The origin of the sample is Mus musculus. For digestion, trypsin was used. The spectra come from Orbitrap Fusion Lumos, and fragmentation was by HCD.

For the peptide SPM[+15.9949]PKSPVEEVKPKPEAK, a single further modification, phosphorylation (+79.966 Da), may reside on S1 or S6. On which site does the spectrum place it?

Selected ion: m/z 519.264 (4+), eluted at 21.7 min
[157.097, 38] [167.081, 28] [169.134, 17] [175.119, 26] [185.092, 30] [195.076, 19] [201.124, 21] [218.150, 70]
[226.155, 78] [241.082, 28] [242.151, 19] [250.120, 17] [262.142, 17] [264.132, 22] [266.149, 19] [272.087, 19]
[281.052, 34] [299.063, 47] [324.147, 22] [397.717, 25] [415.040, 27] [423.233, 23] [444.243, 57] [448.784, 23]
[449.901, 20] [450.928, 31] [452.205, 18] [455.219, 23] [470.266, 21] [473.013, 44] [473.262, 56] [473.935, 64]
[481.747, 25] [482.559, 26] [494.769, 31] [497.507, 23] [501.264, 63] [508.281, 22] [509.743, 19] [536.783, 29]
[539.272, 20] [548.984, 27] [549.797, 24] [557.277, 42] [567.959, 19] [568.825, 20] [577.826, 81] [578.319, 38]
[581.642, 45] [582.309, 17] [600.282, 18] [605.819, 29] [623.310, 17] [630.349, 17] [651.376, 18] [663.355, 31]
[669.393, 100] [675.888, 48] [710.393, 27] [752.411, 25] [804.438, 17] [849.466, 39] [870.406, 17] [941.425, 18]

Assigned site S6: SPM[+15.9949]PKS[+79.9663]PVEEVKPKPEAK. For b(2) at 185.092, b(5) at 557.277 and y(15)+++ at 581.642, S6 gives a match and placement on S1 gives none.

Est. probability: 90%
Alternative assignments: S[+79.9663]PM[+15.9949]PKSPVEEVKPKPEAK (confidence 10%)
Annotated peaks under the best match: a(2) at 157.097, b(2)-H2O at 167.081, b(2) at 185.092, y(2)-NH3 at 201.124, y(2) at 218.150, y(4) at 444.243, y(8)++ at 448.784, y(12)+++ at 450.928, p-H3PO4++++ at 494.769, y(17)++++ at 497.507, b(5)-H2O at 539.272, b(5) at 557.277, y(10)-H2O++ at 568.825, y(10)++ at 577.826, y(15)+++ at 581.642, y(6)-H2O at 651.376, y(6) at 669.393, y(12)++ at 675.888, y(13)-H3PO4++ at 710.393